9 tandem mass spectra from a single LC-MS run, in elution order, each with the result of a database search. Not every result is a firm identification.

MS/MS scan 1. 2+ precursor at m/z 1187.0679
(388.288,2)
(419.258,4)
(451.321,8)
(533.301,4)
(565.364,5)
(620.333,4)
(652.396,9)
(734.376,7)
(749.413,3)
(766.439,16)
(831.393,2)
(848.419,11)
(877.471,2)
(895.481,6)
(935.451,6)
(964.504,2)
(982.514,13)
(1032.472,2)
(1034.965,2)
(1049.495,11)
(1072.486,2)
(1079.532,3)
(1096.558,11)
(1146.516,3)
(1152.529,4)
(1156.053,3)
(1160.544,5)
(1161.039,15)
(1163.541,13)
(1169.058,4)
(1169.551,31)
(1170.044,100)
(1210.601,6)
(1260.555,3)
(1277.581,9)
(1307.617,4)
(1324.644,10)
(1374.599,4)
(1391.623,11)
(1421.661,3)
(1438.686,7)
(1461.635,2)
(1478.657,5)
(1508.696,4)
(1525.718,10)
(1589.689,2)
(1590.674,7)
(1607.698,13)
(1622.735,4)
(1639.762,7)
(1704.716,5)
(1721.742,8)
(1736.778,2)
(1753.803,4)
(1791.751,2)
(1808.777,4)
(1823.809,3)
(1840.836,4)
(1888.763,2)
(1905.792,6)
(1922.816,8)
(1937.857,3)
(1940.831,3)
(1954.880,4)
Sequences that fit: {"[TMTpro]-NNSNNSNNNNSENSNK[TMTpro]": 0.99}
Labelled peaks:
- 419.258: b1
- 451.321: y1
- 533.301: b2
- 565.364: y2
- 620.333: b3
- 652.396: y3
- 734.376: b4
- 749.413: y4-NH3
- 766.439: y4
- 831.393: b5-NH3
- 848.419: b5
- 877.471: y5-H2O
- 895.481: y5
- 935.451: b6
- 964.504: y6-H2O
- 982.514: y6
- 1032.472: b7-NH3
- 1049.495: b7
- 1079.532: y7-NH3
- 1096.558: y7
- 1146.516: b8-NH3
- 1163.541: b8
- 1210.601: y8
- 1260.555: b9-NH3
- 1277.581: b9
- 1307.617: y9-NH3
- 1324.644: y9
- 1374.599: b10-NH3
- 1391.623: b10
- 1421.661: y10-NH3
- 1438.686: y10
- 1461.635: b11-NH3
- 1478.657: b11
- 1508.696: y11-NH3
- 1525.718: y11
- 1589.689: b12-H2O
- 1590.674: b12-NH3
- 1607.698: b12
- 1622.735: y12-NH3
- 1639.762: y12
- 1704.716: b13-NH3
- 1721.742: b13
- 1736.778: y13-NH3
- 1753.803: y13
- 1791.751: b14-NH3
- 1808.777: b14
- 1823.809: y14-NH3
- 1840.836: y14
- 1905.792: b15-NH3
- 1922.816: b15
- 1937.857: y15-NH3
- 1954.880: y15

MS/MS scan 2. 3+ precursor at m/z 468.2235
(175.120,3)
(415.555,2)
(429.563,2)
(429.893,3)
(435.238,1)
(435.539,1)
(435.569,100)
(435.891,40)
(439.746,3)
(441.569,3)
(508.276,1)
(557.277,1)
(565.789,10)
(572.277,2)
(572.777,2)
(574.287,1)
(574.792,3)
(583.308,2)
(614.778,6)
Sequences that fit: {"[TMTpro]-SFRNS[Phospho]HDR": 0.60, "[TMTpro]-S[Phospho]FRNSHDR": 0.25}
These differ only in where the modification sits.
Labelled peaks, taking the likeliest candidate:
- 175.120: y1
- 435.569: precursor-H3PO4+++
- 439.746: b5-H3PO4++
- 508.276: b6-H3PO4++
- 565.789: b7-H3PO4++
- 614.778: b7++

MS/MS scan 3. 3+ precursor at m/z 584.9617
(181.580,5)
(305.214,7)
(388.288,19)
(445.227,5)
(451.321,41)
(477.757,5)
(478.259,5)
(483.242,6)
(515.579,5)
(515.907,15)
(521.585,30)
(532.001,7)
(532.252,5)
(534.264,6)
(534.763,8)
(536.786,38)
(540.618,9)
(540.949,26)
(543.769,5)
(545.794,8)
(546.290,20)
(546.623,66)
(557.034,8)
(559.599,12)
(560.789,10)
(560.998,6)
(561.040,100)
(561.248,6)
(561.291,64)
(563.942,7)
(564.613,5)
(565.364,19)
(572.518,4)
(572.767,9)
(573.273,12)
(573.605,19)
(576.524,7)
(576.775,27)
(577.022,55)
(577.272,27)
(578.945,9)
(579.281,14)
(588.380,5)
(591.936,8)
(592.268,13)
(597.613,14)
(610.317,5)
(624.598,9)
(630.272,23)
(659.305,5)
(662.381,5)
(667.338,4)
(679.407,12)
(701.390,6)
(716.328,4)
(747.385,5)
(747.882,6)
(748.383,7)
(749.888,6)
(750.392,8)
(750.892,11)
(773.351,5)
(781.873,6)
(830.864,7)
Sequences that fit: {"[TMTpro]-NNS[Phospho]VHNDHK[TMTpro]": 0.55, "something unlisted": 0.45}
Labelled peaks:
- 305.214: cleaved tag
- 451.321: y1
- 477.757: y5++
- 478.259: y5++ 13C
- 534.264: b7-H3PO4++
- 579.281: precursor-NH3+++
- 588.380: y2
- 659.305: y8-NH3++
- 701.390: b4-H3PO4

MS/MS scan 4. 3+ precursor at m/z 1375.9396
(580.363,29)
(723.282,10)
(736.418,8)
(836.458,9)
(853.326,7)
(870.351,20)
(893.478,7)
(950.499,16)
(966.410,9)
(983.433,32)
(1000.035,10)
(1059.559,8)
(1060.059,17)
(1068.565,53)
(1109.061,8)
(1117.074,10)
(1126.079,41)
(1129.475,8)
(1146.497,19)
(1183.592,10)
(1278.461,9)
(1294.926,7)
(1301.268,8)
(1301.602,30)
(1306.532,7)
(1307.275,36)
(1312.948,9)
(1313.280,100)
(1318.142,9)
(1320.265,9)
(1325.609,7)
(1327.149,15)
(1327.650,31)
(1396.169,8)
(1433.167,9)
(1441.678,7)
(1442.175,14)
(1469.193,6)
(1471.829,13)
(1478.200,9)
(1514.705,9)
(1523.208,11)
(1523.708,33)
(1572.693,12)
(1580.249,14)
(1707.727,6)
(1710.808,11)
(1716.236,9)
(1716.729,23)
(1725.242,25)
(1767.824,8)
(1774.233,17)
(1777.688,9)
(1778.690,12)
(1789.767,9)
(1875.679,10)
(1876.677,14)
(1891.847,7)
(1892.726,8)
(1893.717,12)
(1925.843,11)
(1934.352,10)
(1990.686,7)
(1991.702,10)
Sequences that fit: {"[Acetyl]-SNNHNNFIYC[Carbamidomethyl]S[Phospho]GTEDDHVNNAETGGK[TMTpro]EDEK[TMTpro]": 0.75, "[Acetyl]-SNNHNNFIYC[Carbamidomethyl]SGT[Phospho]EDDHVNNAETGGK[TMTpro]EDEK[TMTpro]": 0.20}
These differ only in where the modification sits.
Labelled peaks, taking the likeliest candidate:
- 580.363: y2
- 723.282: b6
- 736.418: y8++
- 836.458: y10++
- 853.326: b7-NH3
- 870.351: b7
- 893.478: y11++
- 950.499: y12++
- 966.410: b8-NH3
- 983.433: b8
- 1000.035: y13++
- 1059.559: y14-H2O++
- 1060.059: y14-NH3++
- 1068.565: y14++
- 1117.074: y15-H2O++
- 1126.079: y15++
- 1129.475: b9-NH3
- 1146.497: b9
- 1183.592: y16++
- 1306.532: b10
- 1318.142: y19-H2O++
- 1327.149: y19++
- 1327.650: y19++ 13C
- 1441.678: y21-H3PO4++
- 1442.175: y21-H3PO4++ 13C
- 1471.829: y8
- 1523.208: y22-H3PO4++
- 1523.708: y22-H3PO4++ 13C
- 1777.688: b15-H3PO4
- 1778.690: b15-H3PO4 13C
- 1875.679: b15
- 1876.677: b15 13C
- 1892.726: b16-H3PO4
- 1893.717: b16-H3PO4 13C
- 1990.686: b16
- 1991.702: b16 13C

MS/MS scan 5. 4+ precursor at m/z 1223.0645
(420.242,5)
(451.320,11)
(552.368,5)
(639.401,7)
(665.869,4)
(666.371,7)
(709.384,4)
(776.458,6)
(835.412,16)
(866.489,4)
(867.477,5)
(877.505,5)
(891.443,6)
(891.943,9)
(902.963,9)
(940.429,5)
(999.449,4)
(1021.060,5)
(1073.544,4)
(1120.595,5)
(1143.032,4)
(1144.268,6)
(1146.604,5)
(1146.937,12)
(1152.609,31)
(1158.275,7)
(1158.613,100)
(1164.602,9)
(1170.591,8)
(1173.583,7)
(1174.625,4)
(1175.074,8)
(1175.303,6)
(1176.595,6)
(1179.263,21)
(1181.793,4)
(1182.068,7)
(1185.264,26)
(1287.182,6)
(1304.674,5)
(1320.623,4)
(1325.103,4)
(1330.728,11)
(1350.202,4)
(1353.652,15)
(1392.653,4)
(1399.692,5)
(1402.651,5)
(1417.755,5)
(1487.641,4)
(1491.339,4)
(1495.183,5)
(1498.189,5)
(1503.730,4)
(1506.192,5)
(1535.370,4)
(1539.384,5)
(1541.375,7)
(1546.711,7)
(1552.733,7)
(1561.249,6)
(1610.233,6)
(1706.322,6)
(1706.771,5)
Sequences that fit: {"[TMTpro]-DATQDK[TMTpro]NSS[Phospho]EDNNC[Carbamidomethyl]NFSENNISNNASPINETHSTK[TMTpro]": 0.45, "[TMTpro]-DATQDK[TMTpro]NS[Phospho]SEDNNC[Carbamidomethyl]NFSENNISNNASPINETHSTK[TMTpro]": 0.40, "something unlisted": 0.15}
These differ only in where the modification sits.
Labelled peaks, taking the likeliest candidate:
- 420.242: b1
- 451.320: y1
- 552.368: y2
- 639.401: y3
- 665.869: y9++
- 709.384: y10++
- 776.458: y4
- 835.412: b5
- 877.505: y5
- 891.443: b11-H3PO4++
- 891.943: b11-H3PO4++ 13C
- 940.429: b11++
- 1120.595: y7
- 1330.728: y9
- 1417.755: y10

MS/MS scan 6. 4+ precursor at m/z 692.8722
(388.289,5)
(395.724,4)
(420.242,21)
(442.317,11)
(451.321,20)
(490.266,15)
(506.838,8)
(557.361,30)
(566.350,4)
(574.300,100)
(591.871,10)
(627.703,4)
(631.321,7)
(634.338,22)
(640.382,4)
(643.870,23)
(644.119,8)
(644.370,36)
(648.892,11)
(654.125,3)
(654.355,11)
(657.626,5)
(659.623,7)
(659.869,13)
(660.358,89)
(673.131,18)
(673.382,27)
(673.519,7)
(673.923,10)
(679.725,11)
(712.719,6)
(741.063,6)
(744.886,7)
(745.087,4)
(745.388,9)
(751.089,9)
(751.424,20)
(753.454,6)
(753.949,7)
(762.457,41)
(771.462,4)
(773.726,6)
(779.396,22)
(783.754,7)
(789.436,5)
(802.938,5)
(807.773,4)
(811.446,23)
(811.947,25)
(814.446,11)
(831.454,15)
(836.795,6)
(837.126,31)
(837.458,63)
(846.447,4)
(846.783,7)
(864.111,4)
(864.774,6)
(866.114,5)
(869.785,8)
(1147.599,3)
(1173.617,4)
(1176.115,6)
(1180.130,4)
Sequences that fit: {"[TMTpro]-DVDRELDNINS[Phospho]TEK[TMTpro]K[TMTpro]": 0.98}
Labelled peaks:
- 395.724: b4++
- 420.242: b1
- 442.317: y2++
- 451.321: y1
- 506.838: y3++
- 557.361: y4++
- 574.300: b7++
- 591.871: y5-H3PO4++
- 631.321: b8++
- 634.338: b3
- 648.892: y6-H3PO4++
- 744.886: b10++
- 745.388: b10++ 13C
- 762.457: y8-H3PO4++
- 779.396: b11-H3PO4++
- 783.754: y14+++
- 802.938: y8-NH3++
- 811.446: y8++
- 811.947: y8++ 13C
- 1147.599: b7

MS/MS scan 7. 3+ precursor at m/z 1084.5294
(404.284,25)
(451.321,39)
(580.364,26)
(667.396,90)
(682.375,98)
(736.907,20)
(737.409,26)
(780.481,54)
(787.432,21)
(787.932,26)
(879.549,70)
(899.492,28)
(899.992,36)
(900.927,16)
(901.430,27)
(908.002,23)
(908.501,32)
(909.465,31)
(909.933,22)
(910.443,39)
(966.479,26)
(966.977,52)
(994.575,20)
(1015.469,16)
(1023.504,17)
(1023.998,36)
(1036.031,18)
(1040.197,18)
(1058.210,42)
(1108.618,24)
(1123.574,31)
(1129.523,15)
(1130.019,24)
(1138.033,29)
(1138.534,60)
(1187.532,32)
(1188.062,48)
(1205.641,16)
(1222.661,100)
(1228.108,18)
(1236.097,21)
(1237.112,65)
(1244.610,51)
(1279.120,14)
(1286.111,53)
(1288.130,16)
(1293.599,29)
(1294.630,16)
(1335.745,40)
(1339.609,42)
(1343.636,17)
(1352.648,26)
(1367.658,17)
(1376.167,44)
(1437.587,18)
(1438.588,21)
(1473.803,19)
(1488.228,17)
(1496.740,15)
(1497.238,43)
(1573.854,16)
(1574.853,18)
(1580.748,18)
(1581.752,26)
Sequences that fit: {"[TMTpro]-VYDTGS[Phospho]SNNDQITHINNDVISEK[TMTpro]": 0.45, "[TMTpro]-VYDTGSS[Phospho]NNDQITHINNDVISEK[TMTpro]": 0.35, "[TMTpro]-VYDT[Phospho]GSSNNDQITHINNDVISEK[TMTpro]": 0.20}
These differ only in where the modification sits.
Labelled peaks, taking the likeliest candidate:
- 404.284: b1
- 451.321: y1
- 580.364: y2
- 667.396: y3
- 682.375: b3
- 736.907: y10++
- 737.409: y10++ 13C
- 780.481: y4
- 787.432: y11++
- 787.932: y11++ 13C
- 879.549: y5
- 899.492: y13-NH3++
- 899.992: y13-NH3++ 13C
- 908.002: y13++
- 908.501: y13++ 13C
- 909.465: b6-H3PO4
- 909.933: b14-H3PO4++
- 966.479: b15-H3PO4++
- 966.977: b15-H3PO4++ 13C
- 994.575: y6
- 1015.469: b15++
- 1023.504: b16-H3PO4++
- 1023.998: b16-H3PO4++ 13C
- 1108.618: y7
- 1138.033: b18-H3PO4++
- 1138.534: b18-H3PO4++ 13C
- 1205.641: y8-NH3
- 1222.661: y8
- 1335.745: y9
- 1339.609: b10-H3PO4
- 1437.587: b10
- 1438.588: b10 13C
- 1573.854: y11
- 1574.853: y11 13C
- 1580.748: b12-H3PO4
- 1581.752: b12-H3PO4 13C

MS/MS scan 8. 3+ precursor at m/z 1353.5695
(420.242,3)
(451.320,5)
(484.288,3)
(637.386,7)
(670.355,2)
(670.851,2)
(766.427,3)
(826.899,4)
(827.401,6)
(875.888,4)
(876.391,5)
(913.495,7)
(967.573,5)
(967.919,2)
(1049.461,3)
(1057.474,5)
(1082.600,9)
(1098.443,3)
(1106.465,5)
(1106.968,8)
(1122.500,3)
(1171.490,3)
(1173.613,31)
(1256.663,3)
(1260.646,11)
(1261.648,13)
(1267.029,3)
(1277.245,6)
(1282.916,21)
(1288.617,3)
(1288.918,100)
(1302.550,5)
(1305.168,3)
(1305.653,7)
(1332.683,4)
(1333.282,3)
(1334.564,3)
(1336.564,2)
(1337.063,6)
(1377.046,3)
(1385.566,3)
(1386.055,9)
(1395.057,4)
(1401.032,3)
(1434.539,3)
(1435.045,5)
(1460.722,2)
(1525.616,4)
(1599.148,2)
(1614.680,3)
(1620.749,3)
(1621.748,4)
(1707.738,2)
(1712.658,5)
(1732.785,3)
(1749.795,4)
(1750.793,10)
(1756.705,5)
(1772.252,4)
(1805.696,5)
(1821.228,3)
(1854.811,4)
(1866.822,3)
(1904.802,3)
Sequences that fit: {"[TMTpro]-DK[TMTpro]DDEQS[Phospho]EDS[Phospho]NYDEC[Carbamidomethyl]EASPYFEGEK[TMTpro]": 0.80, "[TMTpro]-DK[TMTpro]DDEQS[Phospho]EDSNY[Phospho]DEC[Carbamidomethyl]EASPYFEGEK[TMTpro]": 0.15}
These differ only in where the modification sits.
Labelled peaks, taking the likeliest candidate:
- 420.242: b1
- 451.320: y1
- 484.288: b3++
- 637.386: y3
- 670.355: b6++
- 670.851: b6++ 13C
- 766.427: y4
- 826.899: b9-H3PO4++
- 827.401: b9-H3PO4++ 13C
- 875.888: b9++
- 876.391: b9++ 13C
- 913.495: y5
- 967.573: b3
- 1082.600: b4
- 1106.465: b13-H3PO4++
- 1106.968: b13-H3PO4++ 13C
- 1173.613: y7
- 1260.646: y8
- 1261.648: y8 13C
- 1434.539: b18-H2O++
- 1435.045: b18-NH3++
- 1460.722: y10
- 1620.749: y11
- 1621.748: y11 13C
- 1749.795: y12

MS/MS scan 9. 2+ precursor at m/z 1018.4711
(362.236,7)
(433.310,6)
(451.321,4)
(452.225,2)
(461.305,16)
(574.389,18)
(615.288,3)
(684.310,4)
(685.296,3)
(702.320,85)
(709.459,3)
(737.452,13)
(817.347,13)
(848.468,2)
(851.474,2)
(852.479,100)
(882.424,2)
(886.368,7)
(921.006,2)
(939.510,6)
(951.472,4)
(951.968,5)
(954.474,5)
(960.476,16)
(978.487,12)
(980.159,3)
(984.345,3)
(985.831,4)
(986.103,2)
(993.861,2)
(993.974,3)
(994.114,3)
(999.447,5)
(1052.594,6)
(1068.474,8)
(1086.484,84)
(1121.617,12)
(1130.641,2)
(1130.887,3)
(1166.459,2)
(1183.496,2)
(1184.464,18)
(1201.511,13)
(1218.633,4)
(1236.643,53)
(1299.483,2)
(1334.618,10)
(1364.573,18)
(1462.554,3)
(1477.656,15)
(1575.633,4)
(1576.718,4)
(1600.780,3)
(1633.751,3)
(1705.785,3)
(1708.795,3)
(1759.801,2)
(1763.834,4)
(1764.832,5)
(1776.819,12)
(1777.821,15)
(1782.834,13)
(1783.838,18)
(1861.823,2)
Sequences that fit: {"[TMTpro]-GVLYDSLS[Phospho]DSYNYR": 0.99}
Labelled peaks:
- 362.236: b1
- 433.310: a2
- 452.225: y3
- 461.305: b2
- 574.389: b3
- 615.288: y4
- 684.310: y5-H2O
- 685.296: y5-NH3
- 702.320: y5
- 709.459: a4
- 737.452: b4
- 817.347: y6
- 852.479: b5
- 886.368: y7-H3PO4
- 939.510: b6
- 984.345: y7
- 999.447: y8-H3PO4
- 1052.594: b7
- 1086.484: y9-H3PO4
- 1121.617: b8-H3PO4
- 1166.459: y9-H2O
- 1184.464: y9
- 1201.511: y10-H3PO4
- 1236.643: b9-H3PO4
- 1299.483: y10
- 1334.618: b9
- 1364.573: y11-H3PO4
- 1462.554: y11
- 1477.656: y12-H3PO4
- 1575.633: y12
- 1576.718: y13-H3PO4
- 1600.780: b12-H3PO4
- 1763.834: b13-H3PO4
- 1764.832: b13-H3PO4 13C
- 1861.823: b13

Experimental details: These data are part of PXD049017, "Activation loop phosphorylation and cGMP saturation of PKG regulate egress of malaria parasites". Sample source (organism): Plasmodium falciparum 3D7. Sample details: strain: 3D7; material: schizonts; treatment: compound 2 for 2 h then washout for 15 min; extract: phosphopeptides (SMOAC TiO2 and Fe-NTA), high pH reversed-phase fraction; tmt mix: PKG-GFP control, pkg T695A and pkg T695E lines (rapamycin treated), 3 biological x 2 technical replicates; fraction: 4. Cleaved with trypsin. Fragmentation: CID; instrument: Orbitrap Eclipse.